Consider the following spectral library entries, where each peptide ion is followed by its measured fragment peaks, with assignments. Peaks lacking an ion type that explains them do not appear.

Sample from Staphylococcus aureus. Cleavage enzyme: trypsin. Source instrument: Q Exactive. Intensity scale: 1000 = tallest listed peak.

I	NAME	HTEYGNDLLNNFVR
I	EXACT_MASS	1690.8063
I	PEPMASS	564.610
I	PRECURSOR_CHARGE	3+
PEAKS
	120.081(25) Imm-F
	136.075(27) Imm-Y
	158.092(15) y1-NH3
	172.072(19) int. GN
	175.119(114) y1
	200.140(17) int. LN-CO
	228.134(42) int. LN
	229.093(31) int. NN
	239.114(105) b2
	257.161(18) y2-NH3
	274.187(68) y2
	287.098(19) int. GND
	294.625(16) b5²⁺
	342.177(17) int. LNN
	351.645(17) b6²⁺
	368.156(101) b3
	376.161(48) int. NNF
	404.229(26) y3-NH3
	421.256(95) y3
	450.162(38) int. YGND
	489.246(14) int. LNNF
	503.227(25) a4
	513.209(52) b4-H2O
	518.272(53) y4-NH3
	531.219(171) b4
	535.298(219) y4
	570.230(27) b5-H2O
	588.241(113) b5
	632.315(196) y5-NH3
	649.341(992) y5
	684.276(23) b6-H2O
	702.284(131) b6
	745.398(136) y6-NH3
	762.425(867) y6
	799.300(180) b7-H2O
	817.311(1000) b7
	858.484(17) y7-NH3
	875.508(80) y7
	902.400(70) a8
	912.385(81) b8-H2O
	930.395(261) b8
	990.536(26) y8
	1043.479(23) b9
Estimated confidence: very strong, 99%

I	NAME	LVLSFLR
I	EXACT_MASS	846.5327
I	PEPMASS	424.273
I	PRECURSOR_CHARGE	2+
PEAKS
	120.080(21) Imm-F
	175.119(71) y1
	185.164(398) a2
	201.123(17) int. LS
	213.159(115) b2
	235.107(16) int. SF
	271.176(37) y2-NH3
	288.202(13) y2
	418.244(31) y3-NH3
	435.269(40) y3
	505.276(24) y4-NH3
	522.302(260) y4
	617.373(42) y5-H2O
	635.385(1000) y5
	734.453(136) y6
Estimated confidence: very strong, 99%